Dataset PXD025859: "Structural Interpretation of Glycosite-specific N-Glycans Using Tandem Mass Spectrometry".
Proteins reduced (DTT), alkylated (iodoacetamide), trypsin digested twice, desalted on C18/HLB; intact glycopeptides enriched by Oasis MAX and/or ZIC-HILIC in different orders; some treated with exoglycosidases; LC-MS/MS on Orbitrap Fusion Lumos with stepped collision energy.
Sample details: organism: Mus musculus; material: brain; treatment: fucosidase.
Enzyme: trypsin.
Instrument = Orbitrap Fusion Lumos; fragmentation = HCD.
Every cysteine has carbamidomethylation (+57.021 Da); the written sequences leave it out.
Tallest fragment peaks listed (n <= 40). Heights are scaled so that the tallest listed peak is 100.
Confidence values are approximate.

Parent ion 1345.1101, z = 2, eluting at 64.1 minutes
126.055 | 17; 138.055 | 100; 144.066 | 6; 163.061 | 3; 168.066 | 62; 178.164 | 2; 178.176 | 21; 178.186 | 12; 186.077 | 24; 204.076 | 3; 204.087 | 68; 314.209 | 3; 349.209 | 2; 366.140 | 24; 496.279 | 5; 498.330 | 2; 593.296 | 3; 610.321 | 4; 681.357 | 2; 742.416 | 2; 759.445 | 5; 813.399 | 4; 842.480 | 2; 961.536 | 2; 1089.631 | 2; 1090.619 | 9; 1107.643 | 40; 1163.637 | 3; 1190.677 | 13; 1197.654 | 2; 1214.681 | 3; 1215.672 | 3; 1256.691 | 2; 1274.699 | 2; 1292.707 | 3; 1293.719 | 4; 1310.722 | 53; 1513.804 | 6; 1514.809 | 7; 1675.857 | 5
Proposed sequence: VLTLAN[Glycan:HexNAc3Hex6]FTTK
Conf.: very likely
Elemental formula: C111H185N15O60; Precursor error: +6.3 ppm; Matched intensity: 79%; Bond coverage: 6 of 9; Source protein: Thy-1 membrane glycoprotein (Thy1, P01831); Taxon: Mus musculus; Residues whose order the peaks leave open: V1-T3
Assigned peaks: 138.055 [ox HexNAc fragment], 144.066 [ox HexNAc fragment], 168.066 [ox HexNAc-2H2O], 186.077 [ox HexNAc-H2O], 204.087 [ox HexNAc], 314.209 [b3+], 349.209 [y3+], 366.140 [ox HexHexNAc], 496.279 [y4+], 498.330 [b5+], 593.296 [y5-NH3+], 610.321 [y5+], 681.357 [y6+], 742.416 [b7-NH3+], 759.445 [b7+], 842.480 [b8-H2O+], 961.536 [b9+], 1107.643 [Y0+], 1310.722 [Y1+], 1513.804 [Y2+], 1514.809 [Y2+ M+1], 1675.857 [Y3+]